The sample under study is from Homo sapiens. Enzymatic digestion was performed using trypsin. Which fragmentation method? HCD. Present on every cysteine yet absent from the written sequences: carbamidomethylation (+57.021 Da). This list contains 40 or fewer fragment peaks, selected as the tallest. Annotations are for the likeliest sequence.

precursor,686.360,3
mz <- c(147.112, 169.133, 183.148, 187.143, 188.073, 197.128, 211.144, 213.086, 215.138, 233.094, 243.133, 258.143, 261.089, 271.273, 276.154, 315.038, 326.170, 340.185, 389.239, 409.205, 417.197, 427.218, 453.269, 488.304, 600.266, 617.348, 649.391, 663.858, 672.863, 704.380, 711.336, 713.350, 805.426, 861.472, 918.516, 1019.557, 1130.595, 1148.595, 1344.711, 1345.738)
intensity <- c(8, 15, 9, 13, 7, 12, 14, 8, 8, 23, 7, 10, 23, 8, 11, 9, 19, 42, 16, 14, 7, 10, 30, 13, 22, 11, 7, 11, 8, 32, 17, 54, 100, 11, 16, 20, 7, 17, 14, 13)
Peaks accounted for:
- 147.112: y1
- 276.154: y2
- 389.239: y3
- 488.304: y4
- 617.348: y5
- 704.380: y6
- 805.426: y7
- 918.516: y8
- 1019.557: y9
- 1148.595: y10
- 1344.711: y12
- 672.863: y12(2+)
- 261.089: b2
- 600.266: b5
- 713.350: b6
- 258.143: y2-18
- 1130.595: y10-18
- 663.858: y12-18(2+)
- 233.094: a2
- 169.133: PV-28 internal
- 183.148: PL-28 internal
- 187.143: TI-28 internal
- 197.128: PV internal
- 211.144: PL internal
- 215.138: TI internal
- 243.133: LE internal
- 326.170: PVE internal
- 340.185: EPL internal
- 417.197: TSEV internal
- 427.218: PVET internal
- 453.269: PLEI internal
- 649.391: PLEIPV internal
Putative peptide: MEPLEIPVETITSEVIEK
ID confidence: 0.99
Close rivals: none
Elemental formula: C91H153N19O32S
Theoretical neutral mass: 2056.0650 Da
Share of listed intensity explained: 88%
Protein: Cryptochrome-1 (CRY1, Q16526)
Protein positions: 160-177
Protein's organism: Homo sapiens
Observed mass: 2056.058 Da
Residues the ladder does not order: M1-E2, P3-E5, P7-V8